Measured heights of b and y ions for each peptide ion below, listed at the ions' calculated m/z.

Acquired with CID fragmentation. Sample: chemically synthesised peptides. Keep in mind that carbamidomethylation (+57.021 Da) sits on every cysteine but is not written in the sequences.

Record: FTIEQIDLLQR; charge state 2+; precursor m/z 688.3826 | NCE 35
249.123 : 5 (b2)
303.178 : 25 (y2)
362.207 : 2 (b3)
379.232 : 1 (y6++)
416.262 : 41 (y3)
443.261 : 4 (y7++)
491.250 : 16 (b4)
507.783 : 2 (y8++)
529.346 : 29 (y4)
564.325 : 35 (y9++)
614.848 : 7 (y10++)
619.309 : 20 (b5)
644.373 : 100 (y5)
732.393 : 26 (b6)
757.457 : 62 (y6)
847.420 : 18 (b7)
885.515 : 65 (y7)
960.504 : 17 (b8)
1014.558 : 58 (y8)
1073.588 : 18 (b9)
1127.642 : 23 (y9)
1201.646 : 11 (b10)
1228.690 : 1 (y10)

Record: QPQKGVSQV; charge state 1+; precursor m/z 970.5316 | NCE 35
333.177 : 11 (y3)
354.177 : 23 (b3)
432.245 : 4 (y4)
482.272 : 5 (b4)
489.267 : 8 (y5)
539.294 : 5 (b5)
617.362 : 73 (y6)
638.362 : 41 (b6)
725.394 : 20 (b7)
745.420 : 100 (y7)
842.473 : 33 (y8)
853.453 : 32 (b8)

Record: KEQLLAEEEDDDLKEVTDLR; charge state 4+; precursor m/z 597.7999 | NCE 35
175.119 : 5 (y1)
202.119 : 1 (y3++)
250.147 : 2 (b4++)
252.642 : 3 (y4++)
258.145 : 4 (b2)
287.499 : 2 (y7+++)
288.203 : 24 (y2)
302.177 : 4 (y5++)
306.689 : 10 (b5++)
325.194 : 3 (y8+++)
342.208 : 17 (b6++)
366.698 : 5 (y6++)
386.203 : 8 (b3)
403.230 : 13 (y3)
406.729 : 17 (b7++)
430.745 : 11 (y7++)
440.221 : 6 (y11+++)
471.251 : 22 (b8++)
483.235 : 13 (y12+++)
487.287 : 15 (y8++)
499.287 : 36 (b4)
504.278 : 53 (y4)
526.249 : 39 (y13+++)
535.772 : 26 (b9++)
544.801 : 13 (y9++)
569.264 : 51 (y14+++)
593.285 : 1 (b10++)
602.314 : 3 (y10++)
603.346 : 6 (y5)
612.372 : 51 (b5)
628.974 : 20 (b16+++)
630.637 : 14 (y16+++)
650.799 : 15 (b11++)
659.828 : 55 (y11++)
662.656 : 23 (b17+++)
668.332 : 15 (y17+++)
683.409 : 43 (b6)
700.999 : 18 (b18+++)
708.312 : 11 (b12++)
711.018 : 16 (y18+++)
724.349 : 90 (y12++)
732.389 : 16 (y6)
738.693 : 11 (b19+++)
754.032 : 11 (y19+++)
764.854 : 12 (b13++)
788.870 : 100 (y13++)
812.451 : 20 (b7)
828.902 : 11 (b14++)
853.392 : 43 (y14++)
860.484 : 4 (y7)
888.910 : 54 (y15++)
893.423 : 64 (b15++)
941.494 : 4 (b8)
942.957 : 7 (b16++)
945.452 : 3 (y16++)
973.568 : 1 (y8)
993.481 : 2 (b17++)
1070.536 : 1 (b9)
1088.595 : 1 (y9)
1107.537 : 1 (b19++)
1130.545 : 1 (y19++)
1185.563 : 1 (b10)
1203.622 : 1 (y10)
1528.701 : 1 (b13)

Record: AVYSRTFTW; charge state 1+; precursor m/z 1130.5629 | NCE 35
334.176 : 6 (b3)
421.208 : 10 (b4)
453.213 : 5 (y3)
554.261 : 2 (y4)
577.309 : 100 (b5)
678.357 : 36 (b6)
710.362 : 26 (y5)
797.394 : 66 (y6)
825.425 : 43 (b7)
926.473 : 99 (b8)
960.457 : 28 (y7)
1059.526 : 6 (y8)

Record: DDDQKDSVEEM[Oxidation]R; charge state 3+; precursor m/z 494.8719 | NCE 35
175.119 : 3 (y1)
226.102 : 6 (y3++)
231.061 : 14 (b2)
290.623 : 8 (y4++)
301.624 : 1 (b5++)
322.154 : 7 (y2)
340.158 : 15 (y5++)
346.088 : 5 (b3)
359.138 : 2 (b6++)
383.674 : 2 (y6++)
402.654 : 8 (b7++)
441.187 : 1 (y7++)
451.197 : 31 (y3)
452.188 : 27 (b8++)
474.147 : 6 (b4)
505.235 : 9 (y8++)
516.709 : 10 (b9++)
569.264 : 15 (y9++)
580.240 : 100 (y4)
581.231 : 29 (b10++)
602.242 : 2 (b5)
626.777 : 75 (y10++)
654.748 : 2 (b11++)
679.308 : 5 (y5)
717.269 : 6 (b6)
766.340 : 1 (y6)
804.301 : 18 (b7)
881.367 : 1 (y7)
903.369 : 10 (b8)
1009.462 : 1 (y8)
1032.412 : 1 (b9)

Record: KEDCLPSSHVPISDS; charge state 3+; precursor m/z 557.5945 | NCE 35
187.090 : 1 (b3++)
221.077 : 3 (y2)
258.145 : 1 (b2)
267.105 : 1 (b4++)
308.109 : 4 (y3)
323.647 : 1 (b5++)
372.173 : 1 (b6++)
373.172 : 1 (b3)
377.690 : 1 (y7++)
415.689 : 1 (b7++)
421.193 : 1 (y4)
421.206 : 1 (y8++)
459.205 : 1 (b8++)
464.722 : 1 (y9++)
513.249 : 5 (y10++)
518.246 : 3 (y5)
527.735 : 3 (b9++)
533.202 : 3 (b4)
569.791 : 1 (y11++)
577.269 : 16 (b10++)
617.314 : 1 (y6)
625.795 : 4 (b11++)
646.286 : 4 (b5)
649.806 : 1 (y12++)
682.337 : 100 (b12++)
707.319 : 1 (y13++)
725.853 : 60 (b13++)
743.339 : 1 (b6)
754.373 : 1 (y7)
771.841 : 1 (y14++)
783.367 : 80 (b14++)
830.371 : 1 (b7)
841.405 : 1 (y8)
917.403 : 1 (b8)
928.437 : 1 (y9)
1025.490 : 1 (y10)
1054.462 : 1 (b9)
1153.531 : 1 (b10)